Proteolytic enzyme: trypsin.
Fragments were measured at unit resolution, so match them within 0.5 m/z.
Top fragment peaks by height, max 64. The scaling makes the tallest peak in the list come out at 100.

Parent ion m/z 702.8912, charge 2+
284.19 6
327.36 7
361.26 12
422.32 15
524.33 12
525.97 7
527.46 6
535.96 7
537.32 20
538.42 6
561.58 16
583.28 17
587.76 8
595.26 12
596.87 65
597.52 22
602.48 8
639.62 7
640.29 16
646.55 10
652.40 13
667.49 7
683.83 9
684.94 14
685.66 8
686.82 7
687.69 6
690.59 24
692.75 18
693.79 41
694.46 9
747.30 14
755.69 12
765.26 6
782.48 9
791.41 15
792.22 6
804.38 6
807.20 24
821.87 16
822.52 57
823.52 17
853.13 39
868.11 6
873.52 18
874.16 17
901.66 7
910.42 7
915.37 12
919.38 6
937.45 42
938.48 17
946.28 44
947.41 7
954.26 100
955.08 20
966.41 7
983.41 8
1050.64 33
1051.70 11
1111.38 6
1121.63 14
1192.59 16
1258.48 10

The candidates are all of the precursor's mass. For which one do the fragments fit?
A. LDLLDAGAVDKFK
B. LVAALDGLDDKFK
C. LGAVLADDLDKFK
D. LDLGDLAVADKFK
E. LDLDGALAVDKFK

The answer is LVAALDGLDDKFK, option B. b and y ion matches: 7 for A, 20 for B, 10 for C, 7 for D and 7 for E.

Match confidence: confident, 99%
Ion assignments:
422.32: y3
537.32: y4
652.40: y5
765.26: y6
822.52: y7
937.45: y8
1050.64: y9
525.97: y9²⁺
1121.63: y10
561.58: y10²⁺
1192.59: y11
596.87: y11²⁺
646.55: y12²⁺
284.19: b3
583.28: b6
640.29: b7
983.41: b10
1258.48: b12
804.38: y7-H2O
919.38: y8-H2O
327.36: a4
693.79: prec-H2O²⁺
538.42: y4 isotope
823.52: y7 isotope
938.48: y8 isotope
1051.70: y9 isotope